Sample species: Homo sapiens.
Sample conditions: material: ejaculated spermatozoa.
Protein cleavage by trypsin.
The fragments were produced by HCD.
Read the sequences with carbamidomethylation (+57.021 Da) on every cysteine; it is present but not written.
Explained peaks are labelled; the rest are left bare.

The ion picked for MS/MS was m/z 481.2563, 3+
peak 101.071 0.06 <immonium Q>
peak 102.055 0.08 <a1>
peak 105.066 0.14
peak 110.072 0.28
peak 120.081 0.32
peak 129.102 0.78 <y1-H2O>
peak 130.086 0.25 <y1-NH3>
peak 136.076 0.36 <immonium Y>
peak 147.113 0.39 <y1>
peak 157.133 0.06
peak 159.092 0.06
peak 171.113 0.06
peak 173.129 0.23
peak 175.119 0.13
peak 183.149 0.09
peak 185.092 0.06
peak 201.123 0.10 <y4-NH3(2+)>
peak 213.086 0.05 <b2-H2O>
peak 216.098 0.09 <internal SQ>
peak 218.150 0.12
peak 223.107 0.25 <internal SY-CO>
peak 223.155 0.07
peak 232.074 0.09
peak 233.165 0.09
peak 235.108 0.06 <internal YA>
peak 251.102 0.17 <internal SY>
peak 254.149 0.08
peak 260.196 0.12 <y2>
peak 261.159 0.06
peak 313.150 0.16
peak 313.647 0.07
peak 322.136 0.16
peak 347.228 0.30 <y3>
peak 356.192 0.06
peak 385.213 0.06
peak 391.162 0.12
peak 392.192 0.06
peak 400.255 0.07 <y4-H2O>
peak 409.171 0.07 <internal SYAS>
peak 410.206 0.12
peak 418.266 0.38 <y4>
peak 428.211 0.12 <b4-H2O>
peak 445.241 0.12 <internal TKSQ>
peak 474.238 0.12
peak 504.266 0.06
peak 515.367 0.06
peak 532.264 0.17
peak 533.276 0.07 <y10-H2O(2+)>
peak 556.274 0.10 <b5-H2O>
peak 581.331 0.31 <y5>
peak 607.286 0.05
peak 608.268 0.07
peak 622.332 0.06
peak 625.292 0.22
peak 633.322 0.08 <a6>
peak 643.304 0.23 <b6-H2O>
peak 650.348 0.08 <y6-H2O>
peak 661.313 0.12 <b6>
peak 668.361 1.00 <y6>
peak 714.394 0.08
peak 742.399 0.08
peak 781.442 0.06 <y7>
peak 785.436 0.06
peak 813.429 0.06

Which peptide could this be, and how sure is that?
ETKSQSLSYASLK (99%)

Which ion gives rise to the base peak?
m/z 668.361 is y6: the last 6 residues (SYASLK), charge 1+.

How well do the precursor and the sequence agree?
A theoretical m/z of 481.2560 puts the error at +0.7 ppm.